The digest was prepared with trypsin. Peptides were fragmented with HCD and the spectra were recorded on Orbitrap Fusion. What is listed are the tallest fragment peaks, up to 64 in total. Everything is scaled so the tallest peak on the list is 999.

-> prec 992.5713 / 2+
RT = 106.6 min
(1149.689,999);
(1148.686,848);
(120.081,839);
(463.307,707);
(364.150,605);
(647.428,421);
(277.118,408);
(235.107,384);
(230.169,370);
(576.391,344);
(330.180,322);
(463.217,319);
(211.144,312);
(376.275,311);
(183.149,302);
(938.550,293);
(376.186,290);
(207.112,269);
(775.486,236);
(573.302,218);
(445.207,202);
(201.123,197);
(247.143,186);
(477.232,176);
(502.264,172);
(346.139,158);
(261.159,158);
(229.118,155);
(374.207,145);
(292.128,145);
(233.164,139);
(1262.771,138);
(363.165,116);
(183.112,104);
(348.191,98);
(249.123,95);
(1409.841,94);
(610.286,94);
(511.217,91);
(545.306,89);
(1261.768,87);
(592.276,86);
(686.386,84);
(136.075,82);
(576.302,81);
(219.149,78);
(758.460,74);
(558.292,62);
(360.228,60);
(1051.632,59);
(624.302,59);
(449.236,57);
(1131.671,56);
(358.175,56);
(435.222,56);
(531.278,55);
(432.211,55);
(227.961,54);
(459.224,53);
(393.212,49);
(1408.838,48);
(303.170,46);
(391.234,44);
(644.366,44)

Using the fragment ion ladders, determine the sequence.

The precursor has m/z 992.5713 and charge 2+, which gives a neutral mass of 1983.128 Da.

y fragments, read from the C-terminus, starting with one water and one proton (19.018):
y1 376.275: +357.257 = K(+229.16)
y2 463.307: +87.032 = S
y3 576.391: +113.084 = L/I
y4 647.428: +71.037 = A
y5 775.486: +128.058 = Q
y6 938.550: +163.064 = Y
y7 1051.632: +113.082 = L/I
y8 1148.686: +97.054 = P
y9 1261.768: +113.082 = L/I
y10 1408.838: +147.070 = F
End of the y ladder to MH+: 575.30 = an unassigned stretch

Series: b; read from: N-terminus; start: a proton (1.007):
b2 201.123: +200.116 = tentatively L/I + S, or T + V, order unknown
b3 348.191: +147.068 = F
b4 477.232: +129.041 = E
b5 576.302: +99.070 = V

The steps fix {200.116}FEVFLPLYQALSK(+229.16), where a mass stands for residues that they leave open. Each L may be isoleucine.

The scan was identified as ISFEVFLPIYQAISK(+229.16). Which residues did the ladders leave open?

200.116: IS, 200.116 by calculation
Calculated mass 1983.128 Da; observed 1983.128 Da.

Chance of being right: 0.99
Identified fragments: 120.08 is immonium F, 136.08 is immonium Y, 183.11 is b2-18, 183.15 is int. LP-28, 201.12 is b2, 207.11 is int. SF-28, 211.14 is int. LP, 219.15 is int. VF-28, 229.12 is int. EV, 230.17 is intact tag, 233.16 is int. FL-28, 235.11 is int. SF, 247.14 is int. VF, 249.12 is int. FE-28, 261.16 is int. FL, 277.12 is int. FE, 292.13 is int. YQ, 330.18 is b3-18, 346.14 is int. SFE-18, 348.19 is b3, 358.18 is int. FEV-18, 360.23 is int. VFL, 363.17 is int. YQA, 364.15 is int. SFE, 374.21 is int. PIY, 376.19 is int. FEV, 376.28 is y1, 449.24 is a4, 459.22 is b4-18, 463.22 is int. SFEV, 463.31 is y2, 477.23 is b4, 502.26 is int. PIYQ, 558.29 is b5-18, 573.30 is int. PIYQA, 576.30 is b5, 576.39 is y3, 647.43 is y4, 686.39 is int. PIYQAI, 758.46 is y5-17, 775.49 is y5, 938.55 is y6, 1051.63 is y7, 1148.69 is y8, 1149.69 is y8+i, 1261.77 is y9, 1408.84 is y10